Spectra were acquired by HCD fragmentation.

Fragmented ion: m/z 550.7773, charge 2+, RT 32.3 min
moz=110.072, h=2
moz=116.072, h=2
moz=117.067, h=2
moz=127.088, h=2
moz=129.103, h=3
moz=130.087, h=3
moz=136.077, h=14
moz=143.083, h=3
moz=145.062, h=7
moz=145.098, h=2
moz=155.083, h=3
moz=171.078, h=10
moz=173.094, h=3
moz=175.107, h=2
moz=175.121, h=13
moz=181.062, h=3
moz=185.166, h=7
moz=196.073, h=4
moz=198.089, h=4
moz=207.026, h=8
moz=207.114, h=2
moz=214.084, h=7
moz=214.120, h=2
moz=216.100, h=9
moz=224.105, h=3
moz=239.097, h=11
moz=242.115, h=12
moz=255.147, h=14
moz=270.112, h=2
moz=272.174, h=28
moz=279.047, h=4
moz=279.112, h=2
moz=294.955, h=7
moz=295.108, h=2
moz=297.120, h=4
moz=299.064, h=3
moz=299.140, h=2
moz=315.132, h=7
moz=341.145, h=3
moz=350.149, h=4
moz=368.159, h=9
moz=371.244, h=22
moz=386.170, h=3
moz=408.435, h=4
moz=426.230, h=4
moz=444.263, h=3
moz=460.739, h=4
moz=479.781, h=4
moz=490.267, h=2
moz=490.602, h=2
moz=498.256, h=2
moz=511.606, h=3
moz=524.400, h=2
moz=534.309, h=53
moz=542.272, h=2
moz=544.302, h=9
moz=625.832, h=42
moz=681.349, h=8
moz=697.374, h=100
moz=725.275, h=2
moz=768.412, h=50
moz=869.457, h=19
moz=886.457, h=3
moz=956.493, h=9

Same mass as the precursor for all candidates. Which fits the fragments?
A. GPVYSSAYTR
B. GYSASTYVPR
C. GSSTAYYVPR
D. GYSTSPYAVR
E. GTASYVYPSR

Choice C, GSSTAYYVPR. The b and y ion matches total 2 for A, 4 for B, 9 for C, 1 for D and 1 for E.

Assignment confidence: 99%
Assigned peaks:
- 117.067: a2
- 136.077: Imm-Y
- 145.062: b2
- 145.098: internal-TA-CO
- 155.083: internal-TA-H2O
- 173.094: internal-TA
- 175.121: y1
- 214.084: b3-H2O
- 255.147: y2-NH3
- 272.174: y2
- 315.132: b4-H2O
- 371.244: y3
- 386.170: b5-H2O
- 426.230: y7-H2O(2+)
- 534.309: y4
- 697.374: y5
- 768.412: y6
- 869.457: y7
- 956.493: y8